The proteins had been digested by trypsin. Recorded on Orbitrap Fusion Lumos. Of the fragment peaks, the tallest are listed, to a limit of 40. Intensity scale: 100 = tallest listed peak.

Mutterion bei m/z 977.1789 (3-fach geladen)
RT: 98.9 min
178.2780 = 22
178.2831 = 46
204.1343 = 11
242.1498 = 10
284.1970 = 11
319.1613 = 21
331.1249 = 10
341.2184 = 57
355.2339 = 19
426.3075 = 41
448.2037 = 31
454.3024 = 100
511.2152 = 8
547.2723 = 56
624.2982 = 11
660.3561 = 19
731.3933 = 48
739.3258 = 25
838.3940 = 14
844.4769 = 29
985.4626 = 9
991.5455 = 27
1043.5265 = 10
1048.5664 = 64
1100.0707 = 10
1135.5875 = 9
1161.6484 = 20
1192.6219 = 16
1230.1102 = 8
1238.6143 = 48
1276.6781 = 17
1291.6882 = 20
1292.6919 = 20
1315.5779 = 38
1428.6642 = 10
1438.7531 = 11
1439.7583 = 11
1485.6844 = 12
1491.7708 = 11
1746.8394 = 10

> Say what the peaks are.
204.1343 = y2+, 319.1613 = y3+, 448.2037 = y4+, 547.2723 = y5+, 660.3561 = y6+, 731.3933 = y7+, 844.4769 = y8+, 991.5455 = y9+, 1048.5664 = y10+, 1161.6484 = y11+, 1276.6781 = y12+, 1491.7708 = y14+, 1238.6143 = y23++, 284.1970 = b3+, 355.2339 = b4+, 454.3024 = b5+, 1192.6219 = b12+, 1291.6882 = b13+, 1438.7531 = b14+, 1230.1102 = y23-NH3++, 426.3075 = a5+, 242.1498 = int(GIA), 331.1249 = int(SQD), 341.2184 = int(GIAV), 511.2152 = int(PPSND), 624.2982 = int(PPSNDI), 1292.6919 = b13+ isotope, 1439.7583 = b14+ isotope

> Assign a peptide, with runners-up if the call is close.
IGIAVPPSNDIDVFSQDLGFIAIVEDGK
How sure: very strong

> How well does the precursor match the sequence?
Taking 977.1780 as the calculated m/z, the error equals +1.0 ppm.

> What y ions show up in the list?
y2, y3, y4, y5, y6, y7, y8, y9, y10, y11, y12, y14 and y23.

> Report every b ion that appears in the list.
b3, b4, b5, b12, b13 and b14.